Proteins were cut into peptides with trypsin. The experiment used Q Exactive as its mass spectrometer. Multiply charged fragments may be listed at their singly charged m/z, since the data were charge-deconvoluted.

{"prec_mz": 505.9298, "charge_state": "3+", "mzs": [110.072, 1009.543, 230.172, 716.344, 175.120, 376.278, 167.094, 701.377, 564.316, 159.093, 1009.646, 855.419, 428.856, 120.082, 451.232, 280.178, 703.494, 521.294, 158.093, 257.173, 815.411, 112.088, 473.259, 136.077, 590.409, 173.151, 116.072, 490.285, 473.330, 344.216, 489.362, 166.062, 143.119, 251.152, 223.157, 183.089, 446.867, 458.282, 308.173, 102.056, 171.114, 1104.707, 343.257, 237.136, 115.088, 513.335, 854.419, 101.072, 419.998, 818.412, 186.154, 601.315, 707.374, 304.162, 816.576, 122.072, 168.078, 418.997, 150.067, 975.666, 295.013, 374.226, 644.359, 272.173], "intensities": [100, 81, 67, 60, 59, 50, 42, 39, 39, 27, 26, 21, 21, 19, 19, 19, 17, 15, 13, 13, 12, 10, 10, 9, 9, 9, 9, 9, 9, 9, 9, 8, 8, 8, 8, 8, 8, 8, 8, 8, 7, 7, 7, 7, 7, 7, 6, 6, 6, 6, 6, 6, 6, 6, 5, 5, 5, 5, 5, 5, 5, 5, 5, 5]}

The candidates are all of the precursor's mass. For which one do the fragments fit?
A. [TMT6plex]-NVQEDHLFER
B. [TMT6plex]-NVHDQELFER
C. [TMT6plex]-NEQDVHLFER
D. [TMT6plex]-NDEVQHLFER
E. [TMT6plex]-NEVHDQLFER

Best fit: C
In terms of matched b and y ions, the counts are 7 for A, 5 for B, 10 for C, 7 for D and 6 for E.

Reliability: very high, 99%
Peak labels: imm(Q) at 101.07; imm(E) at 102.06; imm(H) at 110.07; imm(R-NH3) at 112.09; imm(F) at 120.08; y1-NH3+ at 158.09; y1+ at 175.12; intact tag at 230.17; y2+ at 304.16; b1+ at 344.22; y3+ at 451.23; b2+ at 473.26; y4+ at 564.32; b3+ at 601.32; y5+ at 701.38; b4+ at 716.34; b5+ at 815.41